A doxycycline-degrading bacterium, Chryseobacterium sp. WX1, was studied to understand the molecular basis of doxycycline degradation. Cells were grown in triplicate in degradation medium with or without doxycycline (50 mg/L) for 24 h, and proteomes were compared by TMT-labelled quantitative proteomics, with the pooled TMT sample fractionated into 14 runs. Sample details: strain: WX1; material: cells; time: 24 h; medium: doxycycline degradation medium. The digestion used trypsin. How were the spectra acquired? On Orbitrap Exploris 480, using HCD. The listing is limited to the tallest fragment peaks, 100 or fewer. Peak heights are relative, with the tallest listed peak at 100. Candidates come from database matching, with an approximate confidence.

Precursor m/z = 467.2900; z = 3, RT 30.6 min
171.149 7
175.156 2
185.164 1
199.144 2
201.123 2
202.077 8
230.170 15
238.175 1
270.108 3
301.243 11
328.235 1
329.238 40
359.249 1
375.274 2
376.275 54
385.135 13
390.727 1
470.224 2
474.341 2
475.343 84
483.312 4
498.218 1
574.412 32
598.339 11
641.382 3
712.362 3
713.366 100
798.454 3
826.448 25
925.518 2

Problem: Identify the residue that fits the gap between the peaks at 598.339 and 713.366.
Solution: The spacing comes out at 115.027. That corresponds to aspartate (D), residue mass 115.027.

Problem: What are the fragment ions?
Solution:
376.275 → y1
475.343 → y2
238.175 → y2(2+)
574.412 → y3
329.238 → b1
483.312 → b3
598.339 → b4
713.366 → b5
826.448 → b6
925.518 → b7
359.249 → y1-17
301.243 → a1
798.454 → a6
171.149 → internal VV-28
199.144 → internal VV
270.108 → internal PGD
385.135 → internal PGDD
498.218 → internal PGDDI
230.170 → whole tag

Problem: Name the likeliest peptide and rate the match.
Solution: (tmt)-VPGDDIVVK(tmt) [confident]

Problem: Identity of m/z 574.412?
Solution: The signal at m/z 574.412 corresponds to y3, namely the last 3 residues (VVK), charge 1+.